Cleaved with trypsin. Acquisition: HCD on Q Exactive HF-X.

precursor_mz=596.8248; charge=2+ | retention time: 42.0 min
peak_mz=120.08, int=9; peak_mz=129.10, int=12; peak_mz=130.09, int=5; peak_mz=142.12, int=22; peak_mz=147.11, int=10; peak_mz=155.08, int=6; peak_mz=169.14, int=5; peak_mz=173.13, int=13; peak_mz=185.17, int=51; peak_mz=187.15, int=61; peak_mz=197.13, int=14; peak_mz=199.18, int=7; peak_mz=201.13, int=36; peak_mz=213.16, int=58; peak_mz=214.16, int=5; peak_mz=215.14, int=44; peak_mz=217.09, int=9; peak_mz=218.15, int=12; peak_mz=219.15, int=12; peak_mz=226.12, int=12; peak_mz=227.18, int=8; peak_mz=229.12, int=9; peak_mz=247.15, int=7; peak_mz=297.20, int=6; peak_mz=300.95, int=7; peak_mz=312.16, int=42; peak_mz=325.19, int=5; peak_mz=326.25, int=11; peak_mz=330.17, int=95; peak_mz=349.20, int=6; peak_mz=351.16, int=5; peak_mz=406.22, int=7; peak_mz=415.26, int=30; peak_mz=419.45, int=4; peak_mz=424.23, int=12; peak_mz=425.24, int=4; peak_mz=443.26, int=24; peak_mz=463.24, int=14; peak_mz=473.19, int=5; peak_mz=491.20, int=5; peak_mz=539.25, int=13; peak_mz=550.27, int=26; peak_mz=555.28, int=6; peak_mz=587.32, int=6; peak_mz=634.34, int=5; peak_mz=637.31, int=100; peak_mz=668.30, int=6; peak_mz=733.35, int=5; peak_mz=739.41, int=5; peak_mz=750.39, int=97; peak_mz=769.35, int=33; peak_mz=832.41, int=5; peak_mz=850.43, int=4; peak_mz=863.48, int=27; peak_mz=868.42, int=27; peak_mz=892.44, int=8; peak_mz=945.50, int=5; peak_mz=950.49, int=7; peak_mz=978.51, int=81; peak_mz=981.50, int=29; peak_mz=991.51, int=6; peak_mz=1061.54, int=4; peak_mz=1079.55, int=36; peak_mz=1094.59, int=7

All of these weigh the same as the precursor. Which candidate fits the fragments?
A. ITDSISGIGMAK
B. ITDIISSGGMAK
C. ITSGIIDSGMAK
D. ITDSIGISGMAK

Candidate B, ITDIISSGGMAK. A count of matched b and y ions gives 9 for A, 14 for B, 7 for C and 9 for D.

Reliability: 99%
Ions assigned: 147.11 y1 | 218.15 y2 | 349.20 y3 | 406.22 y4 | 463.24 y5 | 550.27 y6 | 637.31 y7 | 750.39 y8 | 863.48 y9 | 978.51 y10 | 1079.55 y11 | 215.14 b2 | 330.17 b3 | 443.26 b4 | 129.10 y1-H2O | 130.09 y1-NH3 | 201.13 y2-NH3 | 1061.54 y11-H2O | 197.13 b2-H2O | 312.16 b3-H2O | 425.24 b4-H2O | 187.15 a2 | 415.26 a4 | 199.18 int. II-CO | 217.09 int. TD | 227.18 int. II | 229.12 int. DI